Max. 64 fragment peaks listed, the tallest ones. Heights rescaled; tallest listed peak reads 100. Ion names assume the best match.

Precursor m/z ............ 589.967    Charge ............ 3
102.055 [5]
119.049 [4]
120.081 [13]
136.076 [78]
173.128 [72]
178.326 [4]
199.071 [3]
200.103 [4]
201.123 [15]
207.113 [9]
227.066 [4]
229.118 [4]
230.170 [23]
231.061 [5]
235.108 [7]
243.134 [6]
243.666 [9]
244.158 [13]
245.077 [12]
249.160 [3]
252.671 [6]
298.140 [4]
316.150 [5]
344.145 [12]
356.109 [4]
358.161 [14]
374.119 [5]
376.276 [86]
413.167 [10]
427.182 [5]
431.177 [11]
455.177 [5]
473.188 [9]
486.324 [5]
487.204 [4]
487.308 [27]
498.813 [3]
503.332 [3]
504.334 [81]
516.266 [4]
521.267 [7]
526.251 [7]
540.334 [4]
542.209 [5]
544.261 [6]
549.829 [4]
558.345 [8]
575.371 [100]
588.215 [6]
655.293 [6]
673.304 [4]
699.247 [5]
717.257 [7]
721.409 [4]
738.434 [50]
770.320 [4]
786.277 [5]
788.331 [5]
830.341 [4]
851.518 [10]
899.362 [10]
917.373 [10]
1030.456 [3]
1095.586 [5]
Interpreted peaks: 376.276 (y1 +K(tmt)), 504.334 (y2 +Q), 252.671 (y2^2), 575.371 (y3 +A), 738.434 (y4 +Y), 851.518 (y5 +L), 1095.586 (y7 +DE), 201.123 (b2 +SI), 316.150 (b3 +D), 431.177 (b4 +D), 544.261 (b5 +L), 673.304 (b6 +E), 788.331 (b7 +D), 917.373 (b8 +E), 1030.456 (b9 +L), 486.324 (y2-18), 487.308 (y2-17), 244.158 (y2-17^2), 558.345 (y3-17), 721.409 (y4-17), 298.140 (b3-18), 413.167 (b4-18), 526.251 (b5-18), 655.293 (b6-18), 770.320 (b7-18), 899.362 (b8-18), 173.128 (a2), 516.266 (a5), 200.103 (internal-AQ), 207.113 (internal-YA-28), 227.066 (internal-ED-18), 229.118 (internal-ID), 231.061 (internal-DD), 235.108 (internal-YA), 243.134 (internal-LE), 245.077 (internal-ED), 344.145 (internal-IDD), 356.109 (internal-EDE-18), 358.161 (internal-DLE), 374.119 (internal-EDE), 473.188 (internal-DDLE), 487.204 (internal-LEDE), 102.055 (Imm-E), 136.076 (Imm-Y), 230.170 (tag ion)
Peptide: SIDDLEDELYAQK(tmt)
Posterior probability: 99%
Measured neutral mass: 1766.879 Da

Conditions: Species: Mus musculus. Sample details: strain: C57BL/6J; material: quadriceps muscle; extract: TiO2 phosphopeptide enrichment (acetyl-lysine flow-through); sex: male; mixed groups: young, aged, aged + Corylin, pooled reference. The protease here was trypsin. These spectra were measured on Orbitrap Fusion Lumos.